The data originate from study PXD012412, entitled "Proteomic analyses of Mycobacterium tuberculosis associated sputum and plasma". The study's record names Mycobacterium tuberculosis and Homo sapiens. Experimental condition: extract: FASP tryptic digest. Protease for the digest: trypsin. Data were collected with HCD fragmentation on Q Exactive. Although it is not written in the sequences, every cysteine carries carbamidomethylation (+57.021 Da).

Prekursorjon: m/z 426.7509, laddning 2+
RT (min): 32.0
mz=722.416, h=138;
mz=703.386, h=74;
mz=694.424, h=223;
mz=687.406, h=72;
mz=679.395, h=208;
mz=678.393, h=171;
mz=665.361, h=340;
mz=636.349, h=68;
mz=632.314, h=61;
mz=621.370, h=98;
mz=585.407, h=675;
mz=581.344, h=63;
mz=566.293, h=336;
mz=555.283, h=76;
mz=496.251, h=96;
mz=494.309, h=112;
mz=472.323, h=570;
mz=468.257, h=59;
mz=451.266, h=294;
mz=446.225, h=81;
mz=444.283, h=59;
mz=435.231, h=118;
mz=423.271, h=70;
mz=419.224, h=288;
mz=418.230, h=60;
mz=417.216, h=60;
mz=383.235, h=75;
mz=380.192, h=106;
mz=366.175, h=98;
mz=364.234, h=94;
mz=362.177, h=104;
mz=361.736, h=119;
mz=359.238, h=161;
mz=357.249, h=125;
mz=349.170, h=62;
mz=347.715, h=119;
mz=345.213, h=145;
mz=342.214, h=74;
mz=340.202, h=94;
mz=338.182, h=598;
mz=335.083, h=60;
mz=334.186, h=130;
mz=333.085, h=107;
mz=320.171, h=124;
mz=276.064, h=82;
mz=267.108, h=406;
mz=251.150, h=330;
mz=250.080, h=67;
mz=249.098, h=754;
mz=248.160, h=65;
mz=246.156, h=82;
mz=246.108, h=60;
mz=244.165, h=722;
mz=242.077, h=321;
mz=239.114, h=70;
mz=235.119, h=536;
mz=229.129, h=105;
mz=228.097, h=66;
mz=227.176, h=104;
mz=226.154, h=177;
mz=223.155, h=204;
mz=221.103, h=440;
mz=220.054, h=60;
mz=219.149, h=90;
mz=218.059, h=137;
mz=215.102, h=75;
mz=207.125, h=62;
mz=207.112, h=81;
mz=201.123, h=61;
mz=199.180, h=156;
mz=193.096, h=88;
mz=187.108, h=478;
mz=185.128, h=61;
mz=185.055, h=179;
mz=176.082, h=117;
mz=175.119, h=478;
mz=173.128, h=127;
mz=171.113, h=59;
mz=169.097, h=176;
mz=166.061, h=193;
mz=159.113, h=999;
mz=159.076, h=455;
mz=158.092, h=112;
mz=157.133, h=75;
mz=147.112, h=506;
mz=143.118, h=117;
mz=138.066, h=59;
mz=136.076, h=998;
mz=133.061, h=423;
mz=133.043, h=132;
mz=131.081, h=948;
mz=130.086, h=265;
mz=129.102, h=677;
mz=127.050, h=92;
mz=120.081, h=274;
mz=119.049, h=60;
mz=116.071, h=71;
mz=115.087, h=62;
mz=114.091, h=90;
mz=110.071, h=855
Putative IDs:
* SASLHLPK (confidence 0.99)
PTMs: none
Calculated monoisotopic mass: 851.4865 Da
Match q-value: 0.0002
Taxon: Homo sapiens
Precursor neutral mass: 851.487 Da
Fragment annotation:
mz,ion
147.112,y1 +K
244.165,y2 +P
357.249,y3 +L
494.309,y4 +H
694.424,y6 +SL
347.715,y6++
383.235,y7++ +A
159.076,b2 +SA
246.108,b3 +S
496.251,b5 +LH
129.102,y1-H2O
130.086,y1-NH3
226.154,y2-H2O
228.097,b3-H2O
131.081,a2
468.257,a5
320.171,int. SLH-H2O
338.182,int. SLH
364.234,int. LHL
451.266,int. SLHL
110.071,imm H